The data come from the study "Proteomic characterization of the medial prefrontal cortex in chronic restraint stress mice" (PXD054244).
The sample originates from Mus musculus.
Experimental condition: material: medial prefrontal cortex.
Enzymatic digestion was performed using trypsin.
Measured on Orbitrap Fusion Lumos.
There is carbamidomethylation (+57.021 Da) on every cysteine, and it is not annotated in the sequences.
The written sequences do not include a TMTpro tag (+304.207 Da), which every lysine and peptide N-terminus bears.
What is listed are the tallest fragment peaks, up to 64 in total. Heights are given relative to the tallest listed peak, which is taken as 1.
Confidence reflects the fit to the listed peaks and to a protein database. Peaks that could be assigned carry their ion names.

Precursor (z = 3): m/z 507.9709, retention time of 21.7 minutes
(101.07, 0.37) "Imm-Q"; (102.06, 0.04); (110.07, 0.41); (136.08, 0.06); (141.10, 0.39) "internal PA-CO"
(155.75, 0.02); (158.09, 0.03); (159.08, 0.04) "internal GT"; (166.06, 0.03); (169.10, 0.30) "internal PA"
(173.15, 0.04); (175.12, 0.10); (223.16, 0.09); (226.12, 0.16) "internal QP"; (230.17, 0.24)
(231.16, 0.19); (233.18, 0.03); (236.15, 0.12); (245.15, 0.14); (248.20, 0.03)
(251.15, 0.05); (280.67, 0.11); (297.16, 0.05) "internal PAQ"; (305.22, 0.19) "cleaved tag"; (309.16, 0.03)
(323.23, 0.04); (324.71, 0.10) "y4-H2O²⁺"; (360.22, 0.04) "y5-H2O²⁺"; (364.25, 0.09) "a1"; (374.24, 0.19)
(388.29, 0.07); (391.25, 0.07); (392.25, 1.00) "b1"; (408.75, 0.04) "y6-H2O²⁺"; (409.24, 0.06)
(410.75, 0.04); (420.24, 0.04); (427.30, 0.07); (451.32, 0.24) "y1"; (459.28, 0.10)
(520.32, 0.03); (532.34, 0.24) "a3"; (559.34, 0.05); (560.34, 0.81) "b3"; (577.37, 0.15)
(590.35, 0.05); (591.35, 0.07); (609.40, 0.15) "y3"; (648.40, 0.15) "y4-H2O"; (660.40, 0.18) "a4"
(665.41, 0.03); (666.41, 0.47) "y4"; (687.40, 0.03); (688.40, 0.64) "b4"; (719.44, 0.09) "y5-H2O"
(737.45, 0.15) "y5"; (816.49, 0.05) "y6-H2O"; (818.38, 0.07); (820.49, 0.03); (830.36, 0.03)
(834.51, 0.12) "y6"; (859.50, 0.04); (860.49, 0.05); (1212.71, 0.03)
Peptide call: SPAQPAGTGK
Probability correct: 99%
Chemical formula: C54[13C]14H114N14[15N]4O20
Calculated mass: 1520.8808 Da
Mass error: +6.6 ppm
Matched intensity: 66%
Source protein: Protein piccolo (Pclo, Q9QYX7)
Protein positions: 289-298